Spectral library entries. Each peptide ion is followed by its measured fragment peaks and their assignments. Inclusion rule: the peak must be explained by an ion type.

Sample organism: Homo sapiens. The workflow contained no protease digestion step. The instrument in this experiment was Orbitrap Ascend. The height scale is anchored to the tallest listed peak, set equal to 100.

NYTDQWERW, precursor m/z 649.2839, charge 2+
136.076 30 immonium Y
205.098 7 y1
250.119 60 a2
261.088 6 b2-17
278.114 10 b2
361.198 11 y2
490.241 10 y3
676.321 20 y4
804.378 22 y5
919.407 37 y6
1002.451 6 y7-18
1020.453 100 y7
P(correct): 0.99